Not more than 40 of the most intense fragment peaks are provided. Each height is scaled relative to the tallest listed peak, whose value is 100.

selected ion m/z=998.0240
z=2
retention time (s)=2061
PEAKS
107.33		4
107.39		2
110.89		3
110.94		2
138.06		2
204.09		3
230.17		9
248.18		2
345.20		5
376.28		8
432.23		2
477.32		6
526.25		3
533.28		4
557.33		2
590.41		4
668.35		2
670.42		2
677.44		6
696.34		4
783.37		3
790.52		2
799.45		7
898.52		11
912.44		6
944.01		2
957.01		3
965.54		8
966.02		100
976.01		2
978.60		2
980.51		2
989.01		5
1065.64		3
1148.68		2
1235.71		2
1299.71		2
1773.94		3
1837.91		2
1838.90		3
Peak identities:
- 230.17: cleaved tag
- 345.20: b1
- 376.28: y1
- 432.23: b2
- 477.32: y2
- 533.28: b3
- 590.41: y3
- 668.35: a4
- 677.44: y4
- 696.34: b4
- 783.37: b5
- 790.52: y5
- 966.02: precursor-CH4SO 2+
- 978.60: y7
- 989.01: precursor-H2O 2+
- 1065.64: y8
- 1148.68: y9-CH4SO
- 1235.71: y10-CH4SO
- 1299.71: y10
Proposed sequence: (+229.16)-DSTYSM(+15.99)SSTLSLTK(+229.16)
P(correct): 99%
Other candidates: none
Formula: C79[13C]8H145N17[15N]2O31S
Calculated monoisotopic mass: 1994.0284 Da
Error: +2.5 ppm
Matched intensity: 70%

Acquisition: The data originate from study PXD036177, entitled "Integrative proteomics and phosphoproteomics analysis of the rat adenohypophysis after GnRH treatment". Organism of origin: Rattus norvegicus. The sample: material: adenohypophysis; multiplexed conditions: negative control and GnRH (gonadorelin) treated. Proteolytic enzyme: trypsin. Measured on Q Exactive HF (HCD).